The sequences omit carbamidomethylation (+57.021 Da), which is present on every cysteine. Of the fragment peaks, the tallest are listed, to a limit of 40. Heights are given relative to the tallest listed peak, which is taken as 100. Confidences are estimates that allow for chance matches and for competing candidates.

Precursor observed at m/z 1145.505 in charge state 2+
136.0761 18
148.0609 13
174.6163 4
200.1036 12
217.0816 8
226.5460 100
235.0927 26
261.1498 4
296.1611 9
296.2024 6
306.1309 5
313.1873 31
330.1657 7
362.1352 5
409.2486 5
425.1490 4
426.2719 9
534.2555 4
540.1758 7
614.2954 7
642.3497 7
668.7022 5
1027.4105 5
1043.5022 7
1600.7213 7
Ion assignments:
* 136.0761 = Imm-Y
* 148.0609 = y1
* 200.1036 = b2
* 217.0816 = y2-H2O
* 235.0927 = y2
* 296.1611 = b3-NH3
* 306.1309 = y3
* 313.1873 = b3
* 330.1657 = int(LSE)
* 409.2486 = b4-NH3
* 425.1490 = int(CYT)
* 426.2719 = b4
* 540.1758 = int(CYTD)
* 642.3497 = b6
* 1027.4105 = y9-H2O
* 1043.5022 = b11
Peptide: QAILSETGGGETTSCYTDLASE, 90%
PTMs: only the fixed ones
Bond coverage: 8 of 21
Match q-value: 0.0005
Measured neutral mass: 2288.995 Da
Specificity: one end was not made by the enzyme

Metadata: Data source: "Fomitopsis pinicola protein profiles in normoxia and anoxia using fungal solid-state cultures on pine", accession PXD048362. Sample origin: Fomitopsis pinicola. Proteolytic enzyme: trypsin. The mass spectrometer was Orbitrap Exploris 480.